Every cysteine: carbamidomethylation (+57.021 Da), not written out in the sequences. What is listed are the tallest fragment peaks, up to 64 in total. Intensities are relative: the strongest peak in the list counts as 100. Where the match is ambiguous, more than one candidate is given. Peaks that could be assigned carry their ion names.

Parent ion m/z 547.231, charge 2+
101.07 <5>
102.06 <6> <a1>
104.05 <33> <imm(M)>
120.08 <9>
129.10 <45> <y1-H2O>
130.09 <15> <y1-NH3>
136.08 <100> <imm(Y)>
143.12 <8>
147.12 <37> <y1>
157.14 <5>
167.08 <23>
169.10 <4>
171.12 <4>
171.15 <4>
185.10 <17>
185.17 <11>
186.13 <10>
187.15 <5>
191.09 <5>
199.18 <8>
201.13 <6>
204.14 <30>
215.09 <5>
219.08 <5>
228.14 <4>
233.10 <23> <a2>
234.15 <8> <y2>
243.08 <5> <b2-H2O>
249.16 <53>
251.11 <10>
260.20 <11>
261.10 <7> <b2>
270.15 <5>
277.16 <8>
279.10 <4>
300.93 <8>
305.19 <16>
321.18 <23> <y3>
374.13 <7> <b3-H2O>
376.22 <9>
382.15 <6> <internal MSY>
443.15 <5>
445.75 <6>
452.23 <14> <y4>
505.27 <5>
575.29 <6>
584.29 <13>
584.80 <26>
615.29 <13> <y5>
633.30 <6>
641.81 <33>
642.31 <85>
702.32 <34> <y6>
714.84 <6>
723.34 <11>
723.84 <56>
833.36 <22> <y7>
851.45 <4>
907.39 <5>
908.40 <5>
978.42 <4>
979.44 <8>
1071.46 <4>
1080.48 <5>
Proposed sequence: EMMSYMSSK
Match confidence: confident, 99%
Monoisotopic mass: 1092.4290 Da
Share of listed intensity explained: 40%
Bonds covered: 7 of 8
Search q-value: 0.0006
Neutral mass: 1092.447 Da
Residues whose order the peaks leave open: E1-M2

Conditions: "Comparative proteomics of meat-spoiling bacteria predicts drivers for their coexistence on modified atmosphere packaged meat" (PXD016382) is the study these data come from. Sample details: material: bacterial cells; medium: meat simulation medium; time: exponential growth phase. Enzymatic digestion was performed using trypsin. These are HCD spectra acquired on Q Exactive HF-X.